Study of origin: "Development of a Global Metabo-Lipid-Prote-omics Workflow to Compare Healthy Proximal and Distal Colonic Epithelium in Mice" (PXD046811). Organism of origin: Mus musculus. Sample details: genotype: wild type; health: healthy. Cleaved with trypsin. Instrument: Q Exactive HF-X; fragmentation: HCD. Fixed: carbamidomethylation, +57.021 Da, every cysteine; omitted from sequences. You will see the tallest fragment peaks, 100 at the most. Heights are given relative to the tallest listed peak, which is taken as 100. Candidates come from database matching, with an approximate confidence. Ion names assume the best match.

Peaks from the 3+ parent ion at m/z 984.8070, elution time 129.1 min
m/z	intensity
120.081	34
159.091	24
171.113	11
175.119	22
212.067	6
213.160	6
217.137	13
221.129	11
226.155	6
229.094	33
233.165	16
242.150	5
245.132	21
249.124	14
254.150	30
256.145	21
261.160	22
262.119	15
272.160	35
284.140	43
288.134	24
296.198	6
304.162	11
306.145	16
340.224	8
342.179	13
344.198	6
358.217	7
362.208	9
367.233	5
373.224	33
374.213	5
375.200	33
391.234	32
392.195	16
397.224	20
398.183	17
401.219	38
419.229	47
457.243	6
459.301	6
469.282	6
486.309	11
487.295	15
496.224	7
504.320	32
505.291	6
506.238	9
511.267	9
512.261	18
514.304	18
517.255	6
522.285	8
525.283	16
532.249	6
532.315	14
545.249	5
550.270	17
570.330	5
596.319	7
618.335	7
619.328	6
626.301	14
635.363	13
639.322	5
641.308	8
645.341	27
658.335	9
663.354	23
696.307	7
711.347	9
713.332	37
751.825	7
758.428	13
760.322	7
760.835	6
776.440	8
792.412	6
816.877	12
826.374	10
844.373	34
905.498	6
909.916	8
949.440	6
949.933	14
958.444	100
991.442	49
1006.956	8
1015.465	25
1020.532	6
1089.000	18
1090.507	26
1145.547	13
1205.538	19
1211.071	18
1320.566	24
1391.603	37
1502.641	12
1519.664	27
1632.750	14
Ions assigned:
175.119: y(1) +R
304.162: y(2) +E
375.200: y(3) +A
512.261: y(4) +H
626.301: y(5) +N
713.332: y(6) +S
844.373: y(7) +M
991.442: y(8) +F
496.224: y(8)^2
1090.507: y(9) +V
1205.538: y(10) +D
1320.566: y(11) +D
1391.603: y(12) +A
696.307: y(12)^2
1519.664: y(13) +Q
1632.750: y(14) +L
816.877: y(14)^2
909.916: y(15)^2 +W
958.444: y(16)^2 +P
1015.465: y(17)^2 +N
1089.000: y(18)^2 +F
1145.547: y(19)^2 +L
1211.071: y(20)^2 +M
171.113: b(2) +LG
272.160: b(3) +T
419.229: b(4) +F
532.315: b(5) +I
663.354: b(6) +M
776.440: b(7) +L
1502.641: y(13)-17
751.825: y(13)-17^2
949.440: y(16)-18^2
949.933: y(16)-17^2
1006.956: y(17)-17^2
254.150: b(3)-18
401.219: b(4)-18
514.304: b(5)-18
645.341: b(6)-18
758.428: b(7)-18
905.498: b(8)-18
1020.532: b(9)-17
391.234: a(4)
504.320: a(5)
635.363: a(6)
217.137: internal IM-28
221.129: internal TF-28
233.165: internal FI-28
242.150: internal LQ
245.132: internal IM
249.124: internal TF
256.145: internal PW-28
261.160: internal FI
262.119: internal FN
284.140: internal PW
288.134: internal GTF-18
306.145: internal GTF
344.198: internal TFI-18
358.217: internal IML
362.208: internal TFI
397.224: internal PWL
398.183: internal NPW
511.267: internal NPWL
525.283: internal PWLQ
545.249: internal FNPW
596.319: internal PWLQA
711.347: internal PWLQAD
120.081: imm(F)
159.091: imm(W)
Best candidate: LGTFIMLFNPWLQADDVFMSNHAER (90%)
Modifications: none
Molecular formula: C135H198N34O37S2
Calculated monoisotopic mass: 2951.4099 Da
Precursor mass error: -3.6 ppm
Explained intensity: 82%
Backbone bonds with an ion: 23 of 24
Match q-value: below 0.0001
Protein match: Protein-glutamine gamma-glutamyltransferase E (Tgm3, Q08189)
Protein positions: 128-152
Residues whose order the peaks leave open: L1-G2